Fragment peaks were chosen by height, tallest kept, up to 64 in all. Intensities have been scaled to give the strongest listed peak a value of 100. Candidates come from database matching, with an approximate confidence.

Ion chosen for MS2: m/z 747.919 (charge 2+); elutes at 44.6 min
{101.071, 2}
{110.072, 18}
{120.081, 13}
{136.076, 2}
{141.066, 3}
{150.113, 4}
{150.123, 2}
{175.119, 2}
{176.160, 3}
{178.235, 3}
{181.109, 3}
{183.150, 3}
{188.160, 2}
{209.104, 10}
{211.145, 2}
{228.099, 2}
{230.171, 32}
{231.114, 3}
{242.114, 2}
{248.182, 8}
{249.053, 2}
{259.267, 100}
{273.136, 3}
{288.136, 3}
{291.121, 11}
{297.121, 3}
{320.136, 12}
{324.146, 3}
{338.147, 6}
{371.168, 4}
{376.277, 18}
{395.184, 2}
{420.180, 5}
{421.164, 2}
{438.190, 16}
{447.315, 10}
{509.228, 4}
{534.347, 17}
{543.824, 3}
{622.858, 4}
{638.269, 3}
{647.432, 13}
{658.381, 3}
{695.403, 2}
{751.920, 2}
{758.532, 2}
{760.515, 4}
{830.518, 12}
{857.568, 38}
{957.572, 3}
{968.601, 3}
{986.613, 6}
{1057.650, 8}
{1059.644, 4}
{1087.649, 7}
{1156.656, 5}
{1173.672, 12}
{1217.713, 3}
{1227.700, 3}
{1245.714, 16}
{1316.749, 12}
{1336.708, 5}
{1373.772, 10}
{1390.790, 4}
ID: NWHAEPILSAK[+229.1629] (prob. 0.99)
Mods: a TMT 6/10/11-plex tag on K11; Molecular formula: C66[13C]4H108N17[15N]O18; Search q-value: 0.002; Protein: Alkaline phosphatase 4 (phoA, P19406); Protein positions: 344-354; Species: Bacillus subtilis
Marked peaks: 376.277 y1 | 447.315 y2 | 534.347 y3 | 647.432 y4 | 760.515 y5 | 857.568 y6 | 986.613 y7 | 1057.650 y8 | 438.190 b3 | 509.228 b4 | 638.269 b5 | 968.601 y7-18 | 420.180 b3-18 | 421.164 b3-17 | 273.136 a2 | 320.136 HAE-18 internal | 338.147 HAE internal | 395.184 WHA internal | 110.072 H immonium | 230.171 tag ion

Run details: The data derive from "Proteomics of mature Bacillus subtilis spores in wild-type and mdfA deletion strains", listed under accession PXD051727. The sample comes from Bacillus subtilis PY79. Recorded for this sample: strain: PY79; material: mature spores; extract: high pH reversed-phase peptide fraction; fraction: 4. Proteolysis was carried out with trypsin. Run on Orbitrap Fusion.